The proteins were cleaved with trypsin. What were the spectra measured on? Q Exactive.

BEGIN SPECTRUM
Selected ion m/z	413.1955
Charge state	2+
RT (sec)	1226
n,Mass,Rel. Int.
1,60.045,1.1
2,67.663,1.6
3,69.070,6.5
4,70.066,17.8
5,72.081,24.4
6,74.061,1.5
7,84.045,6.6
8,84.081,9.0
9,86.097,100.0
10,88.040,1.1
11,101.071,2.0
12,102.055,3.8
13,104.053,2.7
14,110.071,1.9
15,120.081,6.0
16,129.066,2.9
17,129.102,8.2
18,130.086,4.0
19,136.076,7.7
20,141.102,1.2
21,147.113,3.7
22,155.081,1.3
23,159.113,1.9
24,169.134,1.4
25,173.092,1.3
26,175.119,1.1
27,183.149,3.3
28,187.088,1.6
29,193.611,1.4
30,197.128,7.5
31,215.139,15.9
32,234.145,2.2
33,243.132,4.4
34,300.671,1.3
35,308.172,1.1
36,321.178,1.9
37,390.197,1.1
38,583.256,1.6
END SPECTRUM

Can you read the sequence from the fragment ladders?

At charge 2+, a precursor m/z of 413.1955 gives a neutral mass of 824.376 Da.

We read the y series from the C-terminus, starting from water plus a proton (19.018):
y1 147.113: +128.095 = K
y2 234.145: +87.032 = S
y3 321.178: +87.033 = S
y5 583.256: +262.078 = a gap that may be D + F, or D + M(+15.99), or M + M (this step gives no order)
Remainder from the last y ion to MH+: 242.13 = a gap that may be E + L/I, or K + N (this step gives no order)

Partial sequence: [242.13 Da][262.078 Da]SSK.

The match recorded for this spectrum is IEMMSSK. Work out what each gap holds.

242.13: IE, 242.127 by calculation
262.078: MM, 262.081 by calculation
Peptide mass: 824.377 Da (calculated).

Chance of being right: 98%
Interpreted peaks: 60.045 immonium S | 84.045 immonium E-18 | 84.081 immonium K-17 | 86.097 immonium L/I | 102.055 immonium E | 104.053 immonium M | 129.102 y1-18 | 130.086 y1-17 | 147.113 y1 | 215.139 a2 | 234.145 y2 | 243.132 b2 | 321.178 y3 | 583.256 y5